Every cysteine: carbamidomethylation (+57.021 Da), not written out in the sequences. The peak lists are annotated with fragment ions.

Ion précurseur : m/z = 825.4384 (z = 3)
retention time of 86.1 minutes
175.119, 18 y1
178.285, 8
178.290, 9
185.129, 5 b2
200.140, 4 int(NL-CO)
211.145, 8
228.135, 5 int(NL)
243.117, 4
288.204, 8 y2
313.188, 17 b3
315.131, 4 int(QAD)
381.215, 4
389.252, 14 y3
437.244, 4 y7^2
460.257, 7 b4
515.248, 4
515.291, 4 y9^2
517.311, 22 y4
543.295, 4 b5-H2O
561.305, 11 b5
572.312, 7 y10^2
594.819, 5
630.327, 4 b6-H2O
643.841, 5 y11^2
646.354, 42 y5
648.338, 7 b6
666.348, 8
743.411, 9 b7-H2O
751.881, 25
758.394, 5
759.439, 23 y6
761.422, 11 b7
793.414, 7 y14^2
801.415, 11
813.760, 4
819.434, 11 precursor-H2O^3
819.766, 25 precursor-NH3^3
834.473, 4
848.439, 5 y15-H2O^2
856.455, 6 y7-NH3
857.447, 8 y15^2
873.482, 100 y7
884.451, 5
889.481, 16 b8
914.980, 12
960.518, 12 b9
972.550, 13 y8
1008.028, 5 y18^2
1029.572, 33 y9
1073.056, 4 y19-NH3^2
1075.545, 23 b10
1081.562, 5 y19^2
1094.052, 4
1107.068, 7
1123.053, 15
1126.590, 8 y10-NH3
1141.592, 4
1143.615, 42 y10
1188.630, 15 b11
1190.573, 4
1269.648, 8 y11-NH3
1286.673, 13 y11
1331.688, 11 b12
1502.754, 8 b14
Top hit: LAQFTSLQADLE[+14.0157]NGVNLEQTIR [90%]
Modifications: methylation on E12 | Formula: C107H176N30O37 | Precursor error: +4.9 ppm | Explained intensity: 80%

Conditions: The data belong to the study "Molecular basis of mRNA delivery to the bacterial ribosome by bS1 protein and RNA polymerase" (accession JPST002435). Sample: Escherichia coli. The sample: fraction: peptide SEC fraction 8. Enzyme: trypsin. Data were collected with HCD fragmentation on Orbitrap Fusion Lumos.